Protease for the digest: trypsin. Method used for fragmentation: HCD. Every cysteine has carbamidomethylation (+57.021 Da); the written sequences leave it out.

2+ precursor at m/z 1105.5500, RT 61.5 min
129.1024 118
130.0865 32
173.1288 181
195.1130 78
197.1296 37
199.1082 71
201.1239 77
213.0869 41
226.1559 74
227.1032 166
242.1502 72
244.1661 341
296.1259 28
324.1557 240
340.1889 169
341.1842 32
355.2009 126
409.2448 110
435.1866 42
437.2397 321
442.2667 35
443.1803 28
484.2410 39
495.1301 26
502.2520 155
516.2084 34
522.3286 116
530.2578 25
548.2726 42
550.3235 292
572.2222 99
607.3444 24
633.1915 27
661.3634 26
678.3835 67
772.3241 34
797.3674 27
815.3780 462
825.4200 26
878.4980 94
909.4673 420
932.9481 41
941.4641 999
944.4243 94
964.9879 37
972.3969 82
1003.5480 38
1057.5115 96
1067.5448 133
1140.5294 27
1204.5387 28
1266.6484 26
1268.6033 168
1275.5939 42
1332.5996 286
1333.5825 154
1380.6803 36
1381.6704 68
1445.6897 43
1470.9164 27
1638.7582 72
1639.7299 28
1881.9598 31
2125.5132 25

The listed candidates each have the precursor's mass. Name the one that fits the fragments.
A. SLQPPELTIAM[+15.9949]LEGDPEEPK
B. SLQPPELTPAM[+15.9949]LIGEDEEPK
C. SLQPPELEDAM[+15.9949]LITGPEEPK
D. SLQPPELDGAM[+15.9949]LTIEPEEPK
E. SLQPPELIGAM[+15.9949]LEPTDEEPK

Answer: E
Per candidate, the matched b and y ions number 5 for A, 5 for B, 5 for C, 6 for D and 12 for E.

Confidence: very high, 99%
Peak identities: y1-18 = 129.1024, y1-17 = 130.0865, a2 = 173.1288, int(PP) = 195.1130, int(PT) = 199.1082, b2 = 201.1239, y2-18 = 226.1559, int(PE) = 227.1032, int(LQ) = 242.1502, y2 = 244.1661, int(PPE) = 324.1557, int(PEL) = 340.1889, y3-18 = 355.2009, int(PPEL) = 437.2397, int(EPTD) = 443.1803, y4-18 = 484.2410, y4 = 502.2520, int(PPELI) = 550.3235, int(PTDEE) = 572.2222, int(PPELIG) = 607.3444, y7-18 = 797.3674, y7 = 815.3780, b8 = 878.4980, y17-64^2 = 909.4673, y17-17^2 = 932.9481, y17^2 = 941.4641, y8 = 944.4243, y9 = 1057.5115, y10 = 1204.5387, y12-64 = 1268.6033, y11 = 1275.5939, y12 = 1332.5996, y13 = 1445.6897